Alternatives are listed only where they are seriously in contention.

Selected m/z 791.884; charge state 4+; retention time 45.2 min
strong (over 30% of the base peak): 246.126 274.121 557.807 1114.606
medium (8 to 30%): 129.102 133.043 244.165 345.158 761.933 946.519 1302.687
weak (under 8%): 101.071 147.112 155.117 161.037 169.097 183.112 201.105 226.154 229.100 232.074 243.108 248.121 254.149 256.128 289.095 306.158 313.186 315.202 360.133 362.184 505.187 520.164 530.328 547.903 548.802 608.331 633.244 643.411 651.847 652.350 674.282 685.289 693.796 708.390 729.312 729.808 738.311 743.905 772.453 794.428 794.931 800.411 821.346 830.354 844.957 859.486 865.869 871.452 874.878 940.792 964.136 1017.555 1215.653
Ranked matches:
* C[+57.0215]IAC[+57.0215]QC[+57.0215]PSKQNQTTAISTPASSEISKAPK as its M+1 isotope	90%
PTMs: carbamidomethylation on C1, carbamidomethylation on C4 and carbamidomethylation on C6 | Elemental formula: C129H219N39O47S3 | Bond coverage: 21 of 28 | From protein: E3 SUMO-protein ligase RanBP2 (RANBP2, P49792) | Residues: 1744-1772 | Observed mass: 3163.507 Da (M+1 peak) | Stretches of unproven order: C1-I2, C6-N11, S25-K26
Assigned peaks: 101.071: imm(Q), 129.102: y1-H2O, 133.043: a1, 147.112: y1, 169.097: internal PA, 226.154: y2-H2O, 232.074: internal AC[+57.0215], 243.108: internal QN, 244.165: y2, 246.126: a2, 256.128: internal PAS, 274.121: b2, 289.095: internal C[+57.0215]Q, 313.186: internal PSK, 315.202: y3, 345.158: b3, 360.133: internal AC[+57.0215]Q, 505.187: b4, 520.164: internal AC[+57.0215]QC[+57.0215], 530.328: y5, 548.802: y11-H2O++, 557.807: y11++, 608.331: y12++, 633.244: b5, 643.411: y6, 651.847: y13++, 652.350: y13++ M+1, 674.282: b11++, 708.390: y14++, 729.312: b12-H2O++, 729.808: b12-H2O++ M+1, 738.311: b12++, 743.905: y15++, 772.453: y7, 794.428: y16++, 794.931: y16++ M+1, 830.354: b14-H2O++, 844.957: y17++, 859.486: y8, 865.869: b15-H2O++, 874.878: b15++, 946.519: y9, 964.136: y27+++, 1017.555: y10, 1114.606: y11, 1215.653: y12, 1302.687: y13

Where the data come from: This sample is of Homo sapiens origin. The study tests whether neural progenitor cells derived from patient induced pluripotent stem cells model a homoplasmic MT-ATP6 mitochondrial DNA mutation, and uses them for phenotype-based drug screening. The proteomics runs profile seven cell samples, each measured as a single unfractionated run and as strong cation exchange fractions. Experimental condition: method: strong cation exchange fractionation; extract: strong cation exchange peptide fraction; fraction: SCX fraction X. The sample was digested using trypsin. Fragmentation mode: HCD.